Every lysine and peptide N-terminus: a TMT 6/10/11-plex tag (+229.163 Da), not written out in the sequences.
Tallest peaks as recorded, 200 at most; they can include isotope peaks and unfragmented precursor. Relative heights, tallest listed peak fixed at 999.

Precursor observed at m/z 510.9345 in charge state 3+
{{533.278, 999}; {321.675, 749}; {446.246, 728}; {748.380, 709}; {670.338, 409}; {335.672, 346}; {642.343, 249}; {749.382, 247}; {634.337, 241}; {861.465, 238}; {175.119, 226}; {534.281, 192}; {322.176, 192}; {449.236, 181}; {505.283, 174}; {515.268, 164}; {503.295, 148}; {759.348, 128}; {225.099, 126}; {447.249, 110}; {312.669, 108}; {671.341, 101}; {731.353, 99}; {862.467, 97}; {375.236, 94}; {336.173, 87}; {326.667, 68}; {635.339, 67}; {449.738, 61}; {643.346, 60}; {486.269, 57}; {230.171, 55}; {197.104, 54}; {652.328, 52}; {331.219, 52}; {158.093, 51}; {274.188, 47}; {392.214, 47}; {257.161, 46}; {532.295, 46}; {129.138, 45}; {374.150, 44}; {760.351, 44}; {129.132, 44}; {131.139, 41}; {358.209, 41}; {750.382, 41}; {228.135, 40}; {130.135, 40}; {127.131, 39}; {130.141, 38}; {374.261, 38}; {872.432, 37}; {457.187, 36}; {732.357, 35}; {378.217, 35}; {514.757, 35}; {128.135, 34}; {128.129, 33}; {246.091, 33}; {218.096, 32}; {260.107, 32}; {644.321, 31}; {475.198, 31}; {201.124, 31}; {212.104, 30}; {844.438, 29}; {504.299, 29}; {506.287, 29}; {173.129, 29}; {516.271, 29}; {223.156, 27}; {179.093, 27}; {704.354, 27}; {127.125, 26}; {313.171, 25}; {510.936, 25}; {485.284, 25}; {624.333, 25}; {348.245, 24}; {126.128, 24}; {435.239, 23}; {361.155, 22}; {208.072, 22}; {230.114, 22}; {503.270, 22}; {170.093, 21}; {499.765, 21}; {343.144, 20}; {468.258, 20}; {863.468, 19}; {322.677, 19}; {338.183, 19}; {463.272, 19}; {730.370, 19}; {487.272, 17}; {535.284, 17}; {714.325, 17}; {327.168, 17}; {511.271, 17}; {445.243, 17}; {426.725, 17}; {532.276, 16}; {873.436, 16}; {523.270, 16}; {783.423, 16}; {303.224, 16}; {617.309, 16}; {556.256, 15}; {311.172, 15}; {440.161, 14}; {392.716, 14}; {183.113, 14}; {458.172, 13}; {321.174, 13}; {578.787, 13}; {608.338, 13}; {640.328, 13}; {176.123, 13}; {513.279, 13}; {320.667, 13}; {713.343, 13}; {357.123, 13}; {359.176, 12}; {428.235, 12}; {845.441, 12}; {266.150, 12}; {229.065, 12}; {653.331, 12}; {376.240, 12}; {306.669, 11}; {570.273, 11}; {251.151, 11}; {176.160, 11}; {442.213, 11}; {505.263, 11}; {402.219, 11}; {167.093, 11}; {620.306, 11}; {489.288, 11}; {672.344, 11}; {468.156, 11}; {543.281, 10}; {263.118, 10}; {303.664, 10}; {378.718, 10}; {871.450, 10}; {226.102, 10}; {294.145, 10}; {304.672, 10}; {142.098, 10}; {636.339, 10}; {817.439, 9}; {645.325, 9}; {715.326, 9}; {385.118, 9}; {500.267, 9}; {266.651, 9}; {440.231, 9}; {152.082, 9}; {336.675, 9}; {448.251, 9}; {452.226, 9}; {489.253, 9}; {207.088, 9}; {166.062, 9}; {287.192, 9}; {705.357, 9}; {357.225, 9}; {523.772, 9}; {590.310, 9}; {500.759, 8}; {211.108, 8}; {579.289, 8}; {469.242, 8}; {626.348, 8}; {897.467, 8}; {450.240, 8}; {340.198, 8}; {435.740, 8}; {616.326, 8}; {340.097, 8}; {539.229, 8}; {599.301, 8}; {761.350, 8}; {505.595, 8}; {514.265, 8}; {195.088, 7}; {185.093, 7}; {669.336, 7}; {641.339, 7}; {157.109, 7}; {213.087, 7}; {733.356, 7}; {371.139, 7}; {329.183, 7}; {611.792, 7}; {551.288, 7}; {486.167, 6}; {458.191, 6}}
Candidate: TDSHINMQTVR [99%]
Chemical formula: C60[13C]4H108N19[15N]O21S | Intensity explained: 78% | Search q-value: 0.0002 | Protein: Crossveinless d (cv-d, Q9VF24) | Position in protein: 769-779 | Species: Drosophila melanogaster | Stretches of unproven order: none
Annotated peaks: 175.119 = y(1) +R, 274.188 = y(2) +V, 375.236 = y(3) +T, 503.295 = y(4) +Q, 634.337 = y(5) +M, 748.380 = y(6) +N, 861.465 = y(7) +I, 499.765 = y(8)²⁺ +H, 543.281 = y(9)²⁺ +S, 331.219 = b(1) +T, 446.246 = b(2) +D, 533.278 = b(3) +S, 670.338 = b(4) +H, 335.672 = b(4)²⁺, 783.423 = b(5) +I, 392.214 = b(5)²⁺, 897.467 = b(6) +N, 449.236 = b(6)²⁺, 514.757 = b(7)²⁺ +M, 578.787 = b(8)²⁺ +Q, 157.109 = y(1)-H2O, 158.093 = y(1)-NH3, 257.161 = y(2)-NH3, 357.225 = y(3)-H2O, 358.209 = y(3)-NH3, 485.284 = y(4)-H2O, 486.269 = y(4)-NH3, 616.326 = y(5)-H2O, 617.309 = y(5)-NH3, 730.370 = y(6)-H2O, 731.353 = y(6)-NH3, 844.438 = y(7)-NH3, 428.235 = b(2)-H2O, 515.268 = b(3)-H2O, 652.328 = b(4)-H2O, 326.667 = b(4)-H2O²⁺, 440.231 = b(6)-H2O²⁺, 570.273 = b(8)-NH3²⁺, 620.306 = b(9)-H2O²⁺, 303.224 = a(1), 505.283 = a(3), 642.343 = a(4), 505.263 = p-NH3³⁺, 510.936 = p³⁺, 173.129 = internal-TV-CO, 183.113 = internal-TV-H2O, 197.104 = internal-SH-CO, 201.124 = internal-TV, 207.088 = internal-SH-H2O, 212.104 = internal-QT-H2O, 218.096 = internal-NM-CO, 223.156 = internal-HI-CO, 225.099 = internal-SH, 228.135 = internal-IN, 230.114 = internal-QT, 246.091 = internal-NM, 251.151 = internal-HI, 260.107 = internal-MQ, 311.172 = internal-QTV-H2O, 329.183 = internal-QTV, 338.183 = internal-SHI, 343.144 = internal-MQT-H2O, 359.176 = internal-INM, 361.155 = internal-MQT, 374.150 = internal-NMQ, 452.226 = internal-SHIN, 475.198 = internal-NMQT, 230.171 = cleaved tag, 126.128 = tag reporter, 127.125 = tag reporter, 127.131 = tag reporter, 128.129 = tag reporter, 128.135 = tag reporter, 129.132 = tag reporter, 129.138 = tag reporter, 130.135 = tag reporter, 130.141 = tag reporter, 131.139 = tag reporter, 176.123 = y(1)+i, 226.102 = internal-SH+i, 327.168 = b(4)-H2O²⁺+i, 336.173 = b(4)²⁺+i, 336.675 = b(4)²⁺+2i, 376.240 = y(3)+i, 392.716 = b(5)²⁺+i, 447.249 = b(2)+i, 448.251 = b(2)+2i, 449.738 = b(6)²⁺+i, 450.240 = b(6)²⁺+2i, 487.272 = y(4)-NH3+i, 500.267 = y(8)²⁺+i, 504.299 = y(4)+i, 505.595 = p-NH3³⁺+i, 506.287 = a(3)+i, 511.271 = p³⁺+i, 516.271 = b(3)-H2O+i, 534.281 = b(3)+i, 535.284 = b(3)+2i, 579.289 = b(8)²⁺+i, 635.339 = y(5)+i, 636.339 = y(5)+2i, 643.346 = a(4)+i, 653.331 = b(4)-H2O+i, 671.341 = b(4)+i, 672.344 = b(4)+2i, 732.357 = y(6)-NH3+i, 733.356 = y(6)-NH3+2i, 749.382 = y(6)+i, 750.382 = y(6)+2i, 845.441 = y(7)-NH3+i, 862.467 = y(7)+i, 863.468 = y(7)+2i

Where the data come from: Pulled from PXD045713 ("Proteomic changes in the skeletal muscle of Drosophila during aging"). Species sampled: Drosophila melanogaster. The study asks how the skeletal muscle proteome of Drosophila changes with age, as part of work on the ubiquitin-conjugating enzyme UBE2D/eff in proteostasis. Thoraces from young (1-week) and old (8-week) male w1118 flies (5 biological replicates each) were TMT-labelled, pooled and fractionated, so every run holds all samples. Sample details: run type: fraction series; strain: w1118; material: thorax (skeletal muscle), male; mixed conditions: age 1 week and 8 weeks; fraction: 9. The protease used was trypsin. Tandem mass spectra were obtained on Orbitrap Fusion by means of HCD fragmentation.